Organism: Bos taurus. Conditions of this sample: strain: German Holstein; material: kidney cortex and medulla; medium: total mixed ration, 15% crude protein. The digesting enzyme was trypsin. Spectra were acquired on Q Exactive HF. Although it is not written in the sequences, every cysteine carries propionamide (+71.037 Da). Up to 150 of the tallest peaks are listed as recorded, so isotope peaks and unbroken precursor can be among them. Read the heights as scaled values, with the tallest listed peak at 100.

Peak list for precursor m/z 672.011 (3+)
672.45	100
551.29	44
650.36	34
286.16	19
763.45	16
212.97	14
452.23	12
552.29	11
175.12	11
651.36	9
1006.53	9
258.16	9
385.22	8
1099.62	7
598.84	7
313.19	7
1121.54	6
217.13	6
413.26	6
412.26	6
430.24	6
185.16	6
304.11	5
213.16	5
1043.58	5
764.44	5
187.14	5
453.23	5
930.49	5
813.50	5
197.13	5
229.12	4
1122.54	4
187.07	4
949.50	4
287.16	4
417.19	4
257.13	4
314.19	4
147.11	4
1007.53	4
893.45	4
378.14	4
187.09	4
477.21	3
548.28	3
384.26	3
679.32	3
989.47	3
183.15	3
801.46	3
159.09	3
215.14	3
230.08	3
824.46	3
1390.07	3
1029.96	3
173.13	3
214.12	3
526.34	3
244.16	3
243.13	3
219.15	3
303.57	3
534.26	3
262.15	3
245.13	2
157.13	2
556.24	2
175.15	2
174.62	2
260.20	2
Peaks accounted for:
175.12 → y1
452.23 → y3
551.29 → y4
650.36 → y5
763.45 → y6
949.50 → y8
1006.53 → y9
1121.54 → y10
286.16 → b2
385.22 → b3
679.32 → b5
893.45 → b7
534.26 → y4-NH3
258.16 → a2
185.16 → internal LV-CO
187.07 → internal GE
187.14 → internal TL-CO
197.13 → internal TL-H2O
213.16 → internal LV
214.12 → internal VN
215.14 → internal TL
229.12 → internal LD
230.08 → internal DGG
243.13 → internal EL
313.19 → internal VVN
417.19 → internal WVM
159.09 → imm W
287.16 → b2 isotope
453.23 → y3 isotope
552.29 → y4 isotope
1007.53 → y9 isotope
1122.54 → y10 isotope
Best hit: VWVMYTLDGGELVVNYR
Estimated probability: 0.99
Competing matches: none
Share of listed intensity explained: 50% | Cleavages seen: 11 of 16 | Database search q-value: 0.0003 | Taxon: Bos taurus | Precursor neutral mass: 2013.011 Da | Order taken from the database: V1-W2, M4-Y5, T6-L7, G10-E11, N15-Y16